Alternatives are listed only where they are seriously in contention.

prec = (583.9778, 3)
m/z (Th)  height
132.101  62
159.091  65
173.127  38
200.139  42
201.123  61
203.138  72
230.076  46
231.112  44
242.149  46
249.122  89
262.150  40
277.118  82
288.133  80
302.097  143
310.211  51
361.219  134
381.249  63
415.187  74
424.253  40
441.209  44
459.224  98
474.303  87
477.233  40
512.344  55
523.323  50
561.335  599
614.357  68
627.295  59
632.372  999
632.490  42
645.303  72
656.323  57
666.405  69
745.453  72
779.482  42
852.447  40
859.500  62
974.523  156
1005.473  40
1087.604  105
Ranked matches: {"EFVTWLDNIASIVSR": "confident, 99%"}
Formula: C80H124N20O24
Calculated mass: 1748.9097 Da
Precursor error: +1.0 ppm
Intensity explained: 73%
Cleavages seen: 11 of 14
Neutral mass: 1748.912 Da
Peaks accounted for:
mz,ion
262.150,y2
361.219,y3
474.303,y4
561.335,y5
632.372,y6
745.453,y7
859.500,y8
974.523,y9
1087.604,y10
277.118,b2
477.233,b4
1005.473,b8
614.357,y6-H2O
459.224,b4-H2O
645.303,b5-H2O
249.122,a2
173.127,int. VT-CO
201.123,int. VT
230.076,int. DN
288.133,int. TW
159.091,imm W

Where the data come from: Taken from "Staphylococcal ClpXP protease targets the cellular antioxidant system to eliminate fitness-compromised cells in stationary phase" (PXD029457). In terms of species, the sample is from Staphylococcus aureus. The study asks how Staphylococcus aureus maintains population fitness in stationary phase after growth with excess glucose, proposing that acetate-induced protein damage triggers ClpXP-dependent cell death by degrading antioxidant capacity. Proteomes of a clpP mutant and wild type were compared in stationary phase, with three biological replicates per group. Proteolytic enzyme: trypsin. Analysis was carried out on Orbitrap Fusion Lumos.